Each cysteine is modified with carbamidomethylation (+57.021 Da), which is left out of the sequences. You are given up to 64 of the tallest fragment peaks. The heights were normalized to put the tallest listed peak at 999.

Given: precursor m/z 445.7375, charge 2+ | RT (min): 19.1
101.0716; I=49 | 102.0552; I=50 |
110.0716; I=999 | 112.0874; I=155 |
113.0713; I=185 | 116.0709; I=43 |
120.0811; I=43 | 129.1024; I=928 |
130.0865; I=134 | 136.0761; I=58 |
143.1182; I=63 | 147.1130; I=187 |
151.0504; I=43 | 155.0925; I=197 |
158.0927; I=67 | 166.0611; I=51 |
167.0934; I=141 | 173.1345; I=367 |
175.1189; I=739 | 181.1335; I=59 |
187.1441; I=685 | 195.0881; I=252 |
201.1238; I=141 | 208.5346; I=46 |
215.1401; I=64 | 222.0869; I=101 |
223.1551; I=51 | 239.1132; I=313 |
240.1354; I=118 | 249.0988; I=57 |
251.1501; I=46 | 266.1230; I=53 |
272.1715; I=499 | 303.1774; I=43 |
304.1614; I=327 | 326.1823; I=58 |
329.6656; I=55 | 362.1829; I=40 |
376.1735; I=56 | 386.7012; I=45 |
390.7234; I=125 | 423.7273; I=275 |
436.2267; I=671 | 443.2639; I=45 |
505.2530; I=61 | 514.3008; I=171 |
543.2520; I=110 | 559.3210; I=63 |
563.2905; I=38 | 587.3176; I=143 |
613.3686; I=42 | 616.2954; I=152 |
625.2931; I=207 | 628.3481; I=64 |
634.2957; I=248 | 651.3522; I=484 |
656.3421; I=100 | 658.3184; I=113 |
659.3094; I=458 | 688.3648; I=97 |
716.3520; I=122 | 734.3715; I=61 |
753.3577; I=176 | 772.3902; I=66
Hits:
1. TLSREER, moderate, 80%
Measured neutral mass: 889.460 Da
Matched peaks: 102.0552 [E immonium], 112.0874 [R-NH3 immonium], 158.0927 [y1-NH3], 175.1189 [y1], 187.1441 [a2], 215.1401 [b2], 304.1614 [y2], 329.6656 [y5-H2O++], 386.7012 [y6-NH3++], 559.3210 [a5], 587.3176 [b5], 658.3184 [y5-H2O], 659.3094 [y5-NH3], 688.3648 [a6], 716.3520 [b6], 772.3902 [y6-NH3]

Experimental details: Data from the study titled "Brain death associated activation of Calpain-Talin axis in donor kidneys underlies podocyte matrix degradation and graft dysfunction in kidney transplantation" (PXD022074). The material is from Homo sapiens. Proteins were cut into peptides with trypsin. Run on Q Exactive HF.